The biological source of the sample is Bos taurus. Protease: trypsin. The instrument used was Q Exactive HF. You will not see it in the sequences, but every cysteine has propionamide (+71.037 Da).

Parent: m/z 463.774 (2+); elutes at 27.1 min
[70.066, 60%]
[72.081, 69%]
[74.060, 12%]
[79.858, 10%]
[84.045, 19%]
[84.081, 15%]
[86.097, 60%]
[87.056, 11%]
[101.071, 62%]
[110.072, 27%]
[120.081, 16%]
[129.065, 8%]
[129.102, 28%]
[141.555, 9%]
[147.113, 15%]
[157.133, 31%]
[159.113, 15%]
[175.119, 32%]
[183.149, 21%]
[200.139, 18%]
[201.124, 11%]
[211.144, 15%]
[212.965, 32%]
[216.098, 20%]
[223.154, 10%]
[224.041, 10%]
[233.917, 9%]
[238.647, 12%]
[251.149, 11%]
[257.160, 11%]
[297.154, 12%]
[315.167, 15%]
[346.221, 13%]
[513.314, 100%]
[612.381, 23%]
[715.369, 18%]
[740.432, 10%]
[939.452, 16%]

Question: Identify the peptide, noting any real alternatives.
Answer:
#1 VSQVPLQR (prob. 95%)

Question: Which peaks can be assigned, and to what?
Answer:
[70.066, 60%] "imm. P"
[72.081, 69%] "imm. V"
[74.060, 12%] "?"
[79.858, 10%] "?"
[84.045, 19%] "imm. Q-NH3"
[84.081, 15%] "?"
[86.097, 60%] "imm. L/I"
[87.056, 11%] "?"
[101.071, 62%] "imm. Q"
[110.072, 27%] "?"
[120.081, 16%] "?"
[129.065, 8%] "?"
[129.102, 28%] "?"
[141.555, 9%] "?"
[147.113, 15%] "?"
[157.133, 31%] "?"
[159.113, 15%] "a2"
[175.119, 32%] "y1"
[183.149, 21%] "int PL-CO"
[200.139, 18%] "?"
[201.124, 11%] "?"
[211.144, 15%] "int PL"
[212.965, 32%] "?"
[216.098, 20%] "int SQ"
[223.154, 10%] "?"
[224.041, 10%] "?"
[233.917, 9%] "?"
[238.647, 12%] "?"
[251.149, 11%] "?"
[257.160, 11%] "y4^2"
[297.154, 12%] "b3-H2O"
[315.167, 15%] "b3"
[346.221, 13%] "?"
[513.314, 100%] "y4"
[612.381, 23%] "y5"
[715.369, 18%] "?"
[740.432, 10%] "y6"
[939.452, 16%] "?"